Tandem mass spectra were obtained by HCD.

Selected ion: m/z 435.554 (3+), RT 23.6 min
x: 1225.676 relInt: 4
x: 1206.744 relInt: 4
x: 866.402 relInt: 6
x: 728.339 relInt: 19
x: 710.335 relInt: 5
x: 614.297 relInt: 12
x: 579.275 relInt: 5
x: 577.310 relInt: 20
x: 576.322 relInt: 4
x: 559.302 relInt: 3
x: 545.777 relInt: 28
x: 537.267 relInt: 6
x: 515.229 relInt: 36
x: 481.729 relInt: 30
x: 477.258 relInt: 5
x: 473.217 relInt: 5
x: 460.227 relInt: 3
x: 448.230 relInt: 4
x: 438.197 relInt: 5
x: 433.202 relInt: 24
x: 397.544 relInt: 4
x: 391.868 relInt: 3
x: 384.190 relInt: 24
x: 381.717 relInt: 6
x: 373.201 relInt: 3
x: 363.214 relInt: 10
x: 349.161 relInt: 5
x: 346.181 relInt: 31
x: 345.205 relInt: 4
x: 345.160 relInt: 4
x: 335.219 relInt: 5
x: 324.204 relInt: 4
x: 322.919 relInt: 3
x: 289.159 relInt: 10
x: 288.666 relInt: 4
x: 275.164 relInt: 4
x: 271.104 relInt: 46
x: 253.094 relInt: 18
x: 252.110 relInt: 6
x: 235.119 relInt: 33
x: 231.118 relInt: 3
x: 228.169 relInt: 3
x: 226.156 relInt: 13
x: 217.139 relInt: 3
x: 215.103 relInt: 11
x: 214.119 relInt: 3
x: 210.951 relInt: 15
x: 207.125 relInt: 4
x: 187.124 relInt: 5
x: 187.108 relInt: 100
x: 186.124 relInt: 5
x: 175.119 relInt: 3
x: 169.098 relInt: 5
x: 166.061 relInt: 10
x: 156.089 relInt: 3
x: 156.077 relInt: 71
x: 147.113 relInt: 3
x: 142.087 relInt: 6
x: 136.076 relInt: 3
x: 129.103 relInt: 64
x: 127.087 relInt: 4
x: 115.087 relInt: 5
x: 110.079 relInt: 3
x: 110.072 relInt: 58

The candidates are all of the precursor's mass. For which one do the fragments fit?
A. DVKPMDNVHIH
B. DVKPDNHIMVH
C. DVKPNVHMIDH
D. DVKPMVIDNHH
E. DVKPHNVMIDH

DVKPHNVMIDH, choice E. b and y ions matched in the spectrum: 5 for A, 6 for B, 8 for C, 5 for D and 13 for E.

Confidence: 0.99
Ions assigned: 156.077 [y1], 271.104 [y2], 384.190 [y3], 515.229 [y4], 614.297 [y5], 728.339 [y6], 433.202 [y7++], 481.729 [y8++], 545.777 [y9++], 215.103 [b2], 577.310 [b5], 289.159 [b5++], 346.181 [b6++], 253.094 [y2-H2O], 710.335 [y6-H2O], 473.217 [y8-NH3++], 537.267 [y9-NH3++], 559.302 [b5-H2O], 187.108 [a2], 186.124 [NV-CO internal], 207.125 [PH-CO internal], 214.119 [NV internal], 226.156 [KP internal], 228.169 [VK internal], 231.118 [VM internal], 235.119 [PH internal], 252.110 [HN internal], 345.160 [NVM internal], 349.161 [PHN internal], 363.214 [KPH internal], 448.230 [PHNV internal], 477.258 [KPHN internal], 579.275 [PHNVM internal], 110.072 [imm(H)]